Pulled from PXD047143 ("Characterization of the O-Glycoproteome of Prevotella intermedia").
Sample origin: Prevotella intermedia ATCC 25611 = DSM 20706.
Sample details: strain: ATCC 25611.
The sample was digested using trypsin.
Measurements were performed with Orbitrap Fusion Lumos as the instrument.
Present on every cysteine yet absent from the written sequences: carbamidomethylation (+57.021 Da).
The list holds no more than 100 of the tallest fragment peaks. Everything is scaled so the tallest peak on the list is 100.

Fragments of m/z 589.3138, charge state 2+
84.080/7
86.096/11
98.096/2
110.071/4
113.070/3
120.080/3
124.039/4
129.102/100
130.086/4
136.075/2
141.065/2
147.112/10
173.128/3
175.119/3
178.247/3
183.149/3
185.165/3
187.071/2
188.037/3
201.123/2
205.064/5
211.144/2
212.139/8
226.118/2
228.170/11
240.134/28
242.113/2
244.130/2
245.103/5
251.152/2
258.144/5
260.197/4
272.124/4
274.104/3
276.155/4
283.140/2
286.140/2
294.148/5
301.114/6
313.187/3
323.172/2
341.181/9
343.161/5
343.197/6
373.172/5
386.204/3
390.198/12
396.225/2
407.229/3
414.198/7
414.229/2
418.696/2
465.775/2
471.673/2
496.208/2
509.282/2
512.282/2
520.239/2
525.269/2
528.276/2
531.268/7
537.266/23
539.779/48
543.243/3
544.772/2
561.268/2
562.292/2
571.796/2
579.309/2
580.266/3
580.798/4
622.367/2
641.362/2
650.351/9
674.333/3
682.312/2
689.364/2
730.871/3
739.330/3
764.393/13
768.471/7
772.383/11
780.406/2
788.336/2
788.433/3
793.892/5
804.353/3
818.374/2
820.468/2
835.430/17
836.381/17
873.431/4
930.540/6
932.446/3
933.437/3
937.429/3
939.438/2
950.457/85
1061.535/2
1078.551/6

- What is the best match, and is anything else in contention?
  VKDANIFNEK
Probability correct: 0.99

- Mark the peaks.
  K-17 immonium	84.080
L/I immonium	86.096
F immonium	120.080
y1-18	129.102
y1-17	130.086
y1	147.112
internal-DA	187.071
b2-17	211.144
b2	228.170
internal-KD	244.130
y2-18	258.144
y2	276.155
internal-DAN	301.114
b3	343.197
y3-17	373.172
b7-17(2+)	386.204
y3	390.198
b4-18	396.225
internal-DANI	414.198
y4-17	520.239
b5	528.276
y9-17(2+)	531.268
y4	537.266
y9(2+)	539.779
precursor-17(2+)	580.798
b6	641.362
y5	650.351
y6	764.393
b7	788.433
y7	835.430
y8-18	932.446
y8-17	933.437
y8	950.457
y9-17	1061.535
y9	1078.551

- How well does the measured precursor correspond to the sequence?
  That is an error of -0.7 ppm, since the calculated m/z is 589.3142.

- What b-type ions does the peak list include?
  b2, b3, b5, b6 and b7.